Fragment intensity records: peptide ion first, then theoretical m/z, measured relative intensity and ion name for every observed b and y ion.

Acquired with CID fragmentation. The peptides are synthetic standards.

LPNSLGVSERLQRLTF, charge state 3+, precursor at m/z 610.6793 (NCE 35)
412.2191:4 (b4);467.2851:4 (y7^2+);525.3031:2 (b5);575.3224:9 (y9^2+);624.8566:5 (y10^2+)
653.3673:39 (y11^2+);709.9094:18 (y12^2+);753.4254:44 (y13^2+);810.4468:100 (y14^2+);858.9732:21 (y15^2+)

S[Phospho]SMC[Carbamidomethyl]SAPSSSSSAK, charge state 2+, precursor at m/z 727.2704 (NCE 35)
305.1819:3 (y3);386.0782:9 (b3);392.2140:3 (y4);479.2460:3 (y5);534.7349:13 (y11^2+)
546.1088:5 (b4);566.2780:3 (y6);600.2552:9 (y12^2+);633.1408:3 (b5);643.7712:1 (y13^2+)
653.3101:3 (y7);704.1779:9 (b6);750.3629:100 (y8);821.4000:20 (y9);908.4319:23 (y10)
1068.4626:25 (y11)

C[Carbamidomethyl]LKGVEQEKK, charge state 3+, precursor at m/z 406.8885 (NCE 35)
147.1128:38 (y1);201.6121:19 (b3^2+);266.6581:25 (y4^2+);274.1220:12 (b2);275.2078:100 (y2)
331.1794:25 (y5^2+);344.1783:38 (b6^2+);380.7136:19 (y6^2+);402.2169:6 (b3);459.2384:31 (b4)
472.7289:62 (b8^2+);473.2718:81 (y8^2+);529.8138:6 (y9^2+);532.3090:50 (y4);536.7764:12 (b9^2+)
558.3068:50 (b5);661.3515:25 (y5);687.3494:44 (b6);815.4080:12 (b7);944.4506:19 (b8)
945.5364:6 (y8)

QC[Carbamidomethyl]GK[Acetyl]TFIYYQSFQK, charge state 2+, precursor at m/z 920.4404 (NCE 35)
275.1714:1 (y2);289.0965:2 (b2);346.1180:5 (b3);422.2398:4 (y3);509.2718:14 (y4)
516.2235:5 (b4);617.2712:3 (b5);637.3304:15 (y5);666.3081:1 (b10^2+);747.8850:5 (y11^2+)
764.3396:5 (b6);776.3958:1 (y12^2+);783.3583:2 (b12^2+);800.3937:46 (y6);847.3876:2 (b13^2+)
856.4111:11 (y13^2+);877.4236:16 (b7);963.4570:100 (y7);1040.4869:7 (b8);1076.5411:37 (y8)
1203.5503:3 (b9);1223.6095:37 (y9);1324.6572:42 (y10);1331.6089:6 (b10);1418.6409:2 (b11)
1494.7627:2 (y11);1551.7842:9 (y12);1565.7094:1 (b12);1693.7679:1 (b13)

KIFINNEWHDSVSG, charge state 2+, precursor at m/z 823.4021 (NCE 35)
389.2547:4 (b3);464.1987:1 (y5);502.3388:7 (b4);591.8063:7 (b9^2+);601.2576:18 (y6)
616.3817:2 (b5);649.3198:44 (b10^2+);692.8359:61 (b11^2+);702.8126:2 (y12^2+);730.4246:6 (b6)
742.3701:100 (b12^2+);759.3546:6 (y13^2+);785.8860:53 (b13^2+);787.3369:24 (y7);859.4672:15 (b7)
916.3795:4 (y8);1030.4225:6 (y9);1045.5465:19 (b8);1144.4653:19 (y10);1182.6055:17 (b9)
1257.5494:11 (y11);1297.6324:6 (b10);1404.6179:17 (y12);1517.7019:5 (y13)

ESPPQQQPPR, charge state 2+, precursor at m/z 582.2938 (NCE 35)
369.2245:25 (y3);474.2565:100 (y8^2+);497.2831:4 (y4);625.3416:2 (y5);795.3632:4 (b7)
850.4530:2 (y7)

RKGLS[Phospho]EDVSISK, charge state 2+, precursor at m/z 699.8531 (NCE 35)
234.1448:36 (y2);285.2033:60 (b2);324.6818:9 (y6^2+);342.2248:7 (b3);347.2289:14 (y3)
389.2031:2 (y7^2+);434.2609:50 (y4);455.3089:33 (b4);472.7023:17 (y8^2+);483.2262:10 (b8^2+)
526.7422:18 (b9^2+);529.2443:19 (y9^2+);533.3293:100 (y5);583.2843:50 (b10^2+);621.8025:11 (y11^2+)
622.3073:20 (b5);626.8003:34 (b11^2+);648.3563:61 (y6);751.3499:8 (b6);777.3989:34 (y7)
866.3768:35 (b7);944.3972:4 (y8);965.4452:19 (b8);1052.4772:2 (b9);1057.4813:2 (y9)
1114.5028:70 (y10);1165.5613:24 (b10);1242.5978:4 (y11);1252.5933:11 (b11)

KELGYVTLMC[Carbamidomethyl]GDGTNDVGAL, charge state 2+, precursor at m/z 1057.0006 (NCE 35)
359.2289:4 (y4);371.2289:5 (b3);428.2504:3 (b4);474.2558:3 (y5);588.2988:4 (y6)
591.3137:17 (b5);598.2961:2 (b10^2+);684.3203:2 (b12^2+);689.3464:3 (y7);690.3821:58 (b6)
746.3679:11 (y8);763.3549:3 (b14^2+);791.4298:32 (b7);820.3763:8 (b15^2+);861.3948:7 (y9)
877.8898:14 (b16^2+);904.5139:100 (b8);918.4163:61 (y10);927.4241:40 (b17^2+);955.9348:12 (b18^2+)
991.4533:59 (b19^2+);1035.5543:78 (b9);1078.4470:48 (y11);1195.5850:36 (b10);1209.4874:70 (y12)
1252.6064:10 (b11);1322.5715:22 (y13);1367.6334:30 (b12);1423.6191:37 (y14);1424.6549:28 (b13)
1522.6876:8 (y15);1525.7025:10 (b14);1639.7455:7 (b15);1685.7510:2 (y16);1742.7723:5 (y17)
1754.7723:10 (b16);1853.8408:2 (b17);1855.8564:4 (y18)

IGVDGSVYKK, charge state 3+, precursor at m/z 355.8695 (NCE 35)
171.1128:3 (b2);341.2001:6 (y6^2+);385.2082:2 (b4);398.7136:6 (y7^2+);438.2711:2 (y3)
448.2478:28 (y8^2+);476.7585:100 (y9^2+)

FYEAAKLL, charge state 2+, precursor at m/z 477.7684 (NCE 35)
245.1860:7 (y2);311.1390:49 (b2);355.6790:2 (b6^2+);373.2809:11 (y3);404.2342:3 (y7^2+)
412.2211:6 (b7^2+);440.1816:18 (b3);444.3181:14 (y4);511.2187:9 (b4);515.3552:32 (y5)
582.2559:9 (b5);644.3978:100 (y6);710.3508:9 (b6);807.4611:6 (y7);823.4349:18 (b7)

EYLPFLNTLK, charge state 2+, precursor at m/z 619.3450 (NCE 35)
293.1132:13 (b2);361.2445:4 (y3);406.1973:11 (b3);416.7500:85 (y7^2+);473.2920:15 (y8^2+)
475.2875:16 (y4);588.3715:8 (y5);735.4399:6 (y6);832.4927:100 (y7);945.5768:8 (y8)

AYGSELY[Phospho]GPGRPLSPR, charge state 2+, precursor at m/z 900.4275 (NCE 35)
272.1717:17 (y2);359.2037:12 (y3);379.1612:1 (b4);440.2616:6 (y8^2+);468.7723:16 (y9^2+)
472.2878:4 (y4);508.2038:2 (b5);569.3406:100 (y5);590.2872:7 (y10^2+);616.2608:1 (b11^2+)
621.2878:4 (b6);646.8292:22 (y11^2+);664.7872:1 (b12^2+);711.3505:1 (y12^2+);725.4417:9 (y6)
754.8665:12 (y13^2+);782.4631:4 (y7);783.3773:53 (y14^2+);813.3716:1 (b15^2+);864.3175:27 (b7)
864.9089:7 (y15^2+);879.5159:23 (y8);921.3390:3 (b8);936.5374:36 (y9);1018.3918:2 (b9)
1075.4132:3 (b10);1179.5670:21 (y10);1231.5143:90 (b11);1292.6511:6 (y11);1328.5671:1 (b12)
1421.6937:2 (y12);1441.6511:18 (b13);1508.7257:1 (y13);1528.6832:9 (b14);1565.7472:1 (y14)
1625.7360:9 (b15)